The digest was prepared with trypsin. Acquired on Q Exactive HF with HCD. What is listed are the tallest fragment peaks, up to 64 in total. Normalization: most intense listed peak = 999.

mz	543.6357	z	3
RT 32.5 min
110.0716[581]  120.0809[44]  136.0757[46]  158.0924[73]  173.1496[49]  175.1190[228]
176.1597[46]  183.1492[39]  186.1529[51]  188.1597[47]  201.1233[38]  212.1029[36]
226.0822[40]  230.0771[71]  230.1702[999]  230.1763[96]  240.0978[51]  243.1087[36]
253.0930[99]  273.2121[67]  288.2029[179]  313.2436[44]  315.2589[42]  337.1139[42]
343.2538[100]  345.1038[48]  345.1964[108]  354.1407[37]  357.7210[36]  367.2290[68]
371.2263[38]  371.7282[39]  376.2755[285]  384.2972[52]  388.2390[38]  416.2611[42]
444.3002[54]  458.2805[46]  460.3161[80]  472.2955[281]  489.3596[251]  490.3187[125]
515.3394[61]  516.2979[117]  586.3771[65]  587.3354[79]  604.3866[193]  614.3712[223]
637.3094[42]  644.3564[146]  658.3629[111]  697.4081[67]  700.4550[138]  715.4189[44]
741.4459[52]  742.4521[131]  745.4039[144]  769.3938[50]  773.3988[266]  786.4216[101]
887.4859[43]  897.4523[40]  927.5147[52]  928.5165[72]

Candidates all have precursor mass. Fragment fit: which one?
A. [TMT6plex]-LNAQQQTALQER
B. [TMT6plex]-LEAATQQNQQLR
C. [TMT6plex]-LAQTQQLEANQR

Answer: B
Matches among the b and y ions: 2 for A, 9 for B and 2 for C.

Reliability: very high
Assigned peaks:
- y1-NH3, 158.0924
- y1, 175.1190
- cleaved tag, 230.1702
- y2, 288.2029
- a1, 315.2589
- b1, 343.2538
- y3, 416.2611
- a2, 444.3002
- b2, 472.2955
- a3, 515.3394
- a4, 586.3771
- b4, 614.3712
- y5, 658.3629
- b5-H2O, 697.4081
- b5, 715.4189
- y6-NH3, 769.3938
- y6, 786.4216
- y7-NH3, 897.4523